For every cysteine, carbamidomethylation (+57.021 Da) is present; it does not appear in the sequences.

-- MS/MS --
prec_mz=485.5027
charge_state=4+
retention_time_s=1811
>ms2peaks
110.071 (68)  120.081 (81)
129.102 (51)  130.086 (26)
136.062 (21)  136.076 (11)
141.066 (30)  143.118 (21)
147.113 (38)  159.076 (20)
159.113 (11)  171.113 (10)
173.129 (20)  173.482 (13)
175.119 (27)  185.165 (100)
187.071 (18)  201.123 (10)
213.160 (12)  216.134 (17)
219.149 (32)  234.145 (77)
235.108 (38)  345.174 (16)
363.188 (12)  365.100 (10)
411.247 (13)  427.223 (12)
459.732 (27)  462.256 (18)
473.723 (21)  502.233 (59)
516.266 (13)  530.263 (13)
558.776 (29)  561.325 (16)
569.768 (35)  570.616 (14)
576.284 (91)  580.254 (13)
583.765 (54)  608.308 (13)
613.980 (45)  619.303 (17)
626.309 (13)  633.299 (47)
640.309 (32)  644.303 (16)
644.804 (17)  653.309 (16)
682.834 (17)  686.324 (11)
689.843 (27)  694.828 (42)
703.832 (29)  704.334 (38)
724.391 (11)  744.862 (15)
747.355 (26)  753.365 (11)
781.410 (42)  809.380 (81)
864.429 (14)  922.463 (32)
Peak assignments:
y1	147.113
y2	234.145
y3	363.188
y4	462.256
y5	561.325
y6	724.391
y7	781.410
y15+++	576.284
y16+++	613.980
b2	213.160
b11++	608.308
b12++	689.843
y1-H2O	129.102
y1-NH3	130.086
y2-H2O	216.134
y3-H2O	345.174
y10-H2O++	558.776
y12-H2O++	682.834
a2	185.165
internal IS-CO	173.129
internal IS	201.123
immonium H	110.071
immonium F	120.081
immonium Y	136.076
Match: VISTRFTTDHGYVVESK [99%]
Modifications: none
Chemical formula: C86H135N23O28
Calculated monoisotopic mass: 1937.9847 Da
Precursor error: -1.5 ppm
Backbone bonds with an ion: 9 of 16
Protein: Transcriptional regulator CtsR (K1I37_01520, T0BZQ4)
Position in protein: 46-62
Species: Alicyclobacillus acidoterrestris
Observed mass: 1937.982 Da
Residues the ladder does not order: S3-H10

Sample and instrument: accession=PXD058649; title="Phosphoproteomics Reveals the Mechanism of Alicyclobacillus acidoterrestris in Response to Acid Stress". Biological source: Alicyclobacillus acidoterrestris. The study asks how the juice-spoilage bacterium Alicyclobacillus acidoterrestris responds to acid stress at the level of protein phosphorylation. Log-phase cells were moved into medium at pH 2.0, 2.5, 3.0 or 4.0 (control) for 20 or 60 minutes and analysed by quantitative phosphoproteomics. The digesting enzyme was trypsin. The measurements used Q Exactive HF as the mass spectrometer and HCD for fragmentation.